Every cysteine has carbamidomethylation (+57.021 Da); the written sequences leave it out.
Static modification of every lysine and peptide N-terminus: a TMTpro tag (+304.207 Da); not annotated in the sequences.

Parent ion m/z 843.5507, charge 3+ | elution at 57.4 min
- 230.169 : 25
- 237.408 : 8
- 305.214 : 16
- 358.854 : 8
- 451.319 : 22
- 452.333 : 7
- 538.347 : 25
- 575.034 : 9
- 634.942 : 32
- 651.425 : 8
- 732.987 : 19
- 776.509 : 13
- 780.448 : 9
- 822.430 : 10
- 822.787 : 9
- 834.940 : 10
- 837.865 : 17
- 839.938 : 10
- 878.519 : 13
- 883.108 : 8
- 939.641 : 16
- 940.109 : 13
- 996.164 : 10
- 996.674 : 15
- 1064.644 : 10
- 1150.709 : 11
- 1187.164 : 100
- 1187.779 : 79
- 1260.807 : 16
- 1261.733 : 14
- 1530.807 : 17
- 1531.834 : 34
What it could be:
1. KKVPVSVNLLSK (almost certain)
Mods: only the fixed ones | Molecular formula: C92[13C]28H210N20[15N]8O28 | Monoisotopic mass: 2527.6572 Da | Error: -10.6 ppm | Bonds covered: 6 of 11 | Protein's organism: Homo sapiens | Measured neutral mass: 2527.630 Da | Order not fixed by the main ion series: K1-V3, P4-V5, V7-L9
Assignments:
mz,ion
634.942,b3²⁺
538.347,y2
451.319,y1
732.987,b5²⁺
837.865,precursor-NH3³⁺
1260.807,y9
305.214,whole tag
996.674,b10²⁺ 13C
776.509,b6²⁺
1064.644,y7
996.164,b10²⁺
651.425,y3

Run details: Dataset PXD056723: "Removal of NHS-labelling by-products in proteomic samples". The study's record names Homo sapiens and Bos taurus. Sample details: strain: Expi293; material: cell line tryptic peptides; treatment: Tris quench. Protein digestion was performed with trypsin. The mass spectrometer used was Orbitrap Ascend, with HCD as the fragmentation method.